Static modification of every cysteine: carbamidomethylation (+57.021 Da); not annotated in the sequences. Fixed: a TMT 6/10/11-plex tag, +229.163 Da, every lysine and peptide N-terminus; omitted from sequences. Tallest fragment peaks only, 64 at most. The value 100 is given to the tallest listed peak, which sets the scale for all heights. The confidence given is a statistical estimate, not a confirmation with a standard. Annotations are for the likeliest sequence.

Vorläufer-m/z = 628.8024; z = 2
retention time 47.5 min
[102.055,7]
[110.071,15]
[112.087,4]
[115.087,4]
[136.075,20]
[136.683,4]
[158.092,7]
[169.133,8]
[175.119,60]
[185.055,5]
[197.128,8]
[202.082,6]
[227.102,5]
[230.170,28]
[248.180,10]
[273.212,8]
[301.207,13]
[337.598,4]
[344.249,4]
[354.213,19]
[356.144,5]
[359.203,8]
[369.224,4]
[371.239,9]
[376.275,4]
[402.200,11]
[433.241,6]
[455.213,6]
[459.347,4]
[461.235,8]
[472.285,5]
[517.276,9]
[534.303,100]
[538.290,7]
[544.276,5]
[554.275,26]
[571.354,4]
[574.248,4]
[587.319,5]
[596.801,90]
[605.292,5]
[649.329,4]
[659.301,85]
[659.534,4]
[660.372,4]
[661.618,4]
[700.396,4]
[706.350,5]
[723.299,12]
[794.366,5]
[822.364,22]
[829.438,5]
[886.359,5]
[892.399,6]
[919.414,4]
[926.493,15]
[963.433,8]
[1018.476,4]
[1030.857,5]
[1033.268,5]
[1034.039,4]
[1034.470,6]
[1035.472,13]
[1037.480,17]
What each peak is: 175.119 = y1 +R; 371.239 = y3 +PV; 534.303 = y4 +Y; 649.329 = y5 +D; 301.207 = b1 +A; 461.235 = b2 +C; 723.299 = b4 +M(+15.99)D; 886.359 = b5 +Y; 158.092 = y1-NH3; 354.213 = y3-NH3; 517.276 = y4-NH3; 892.399 = y7-CH4SO; 544.276 = b3-CH4SO; 659.301 = b4-CH4SO; 822.364 = b5-CH4SO; 919.414 = b6-CH4SO; 273.212 = a1; 433.241 = a2; 596.801 = precursor-CH4SO++; 112.087 = immonium R-NH3; 136.075 = immonium Y; 230.170 = intact tag
Ranking:
* ACM(+15.99)DYPVR: 99%
Modifications: oxidation on M3
Calculated mass: 1255.5892 Da
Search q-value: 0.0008
Protein match: Pituitary tumor-transforming gene 1 protein-interacting protein (Pttg1ip, Q8R143)
Protein positions: 62-69
Observed mass: 1255.590 Da

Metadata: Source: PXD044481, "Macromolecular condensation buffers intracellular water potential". Sampled organism(s): Mus musculus. Sample details: material: primary lung fibroblasts; tmt channels: control, hypoosmotic, hyperosmotic, low temperature, high temperature (duplicates) mixed in one run. Protease used: trypsin. Fragmentation: HCD; instrument: Q Exactive.